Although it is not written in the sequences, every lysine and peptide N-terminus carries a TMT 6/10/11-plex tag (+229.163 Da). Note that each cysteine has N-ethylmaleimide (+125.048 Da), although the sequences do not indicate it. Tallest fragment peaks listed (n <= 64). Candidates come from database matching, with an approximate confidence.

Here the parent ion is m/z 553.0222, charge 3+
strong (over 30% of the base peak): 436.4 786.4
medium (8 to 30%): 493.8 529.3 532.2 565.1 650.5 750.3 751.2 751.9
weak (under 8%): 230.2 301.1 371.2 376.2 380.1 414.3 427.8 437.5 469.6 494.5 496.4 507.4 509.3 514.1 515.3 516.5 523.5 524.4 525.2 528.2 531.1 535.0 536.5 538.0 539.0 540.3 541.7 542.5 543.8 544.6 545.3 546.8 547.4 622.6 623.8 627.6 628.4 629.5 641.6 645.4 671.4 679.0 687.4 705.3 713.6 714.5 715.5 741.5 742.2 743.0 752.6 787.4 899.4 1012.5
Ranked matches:
- ALQEDILLRK (prob. 0.99)
Modifications: only the fixed ones | Calculated monoisotopic mass: 1656.0340 Da | Precursor error: +6.5 ppm | Bond coverage: 8 of 9 | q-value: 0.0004 | Source protein: Dystonin (Dst, Q91ZU6) | Taxon: Mus musculus | Order not fixed by the main ion series: Q3-E4
What each peak is: b1 (301.1); y1 (376.2); b2 (414.3); y5²⁺ (436.4); y6²⁺ (493.8); y2-NH3 (515.3); y2 (532.2); y8²⁺ (622.6); y3-NH3 (628.4); y3-NH3 iso1 (629.5); y3 (645.4); b4 (671.4); y9²⁺ (679.0); y4-NH3 (741.5); b5 (786.4); b5 iso1 (787.4); b6 (899.4); b7 (1012.5)

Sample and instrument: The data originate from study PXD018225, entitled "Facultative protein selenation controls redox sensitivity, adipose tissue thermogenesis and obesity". The origin of the sample is Mus musculus. Cleavage enzyme: trypsin. Mass spectrometer: LTQ Orbitrap Velos. Fragmentation method: CID. MS2 resolution: low (0.5 m/z tolerance).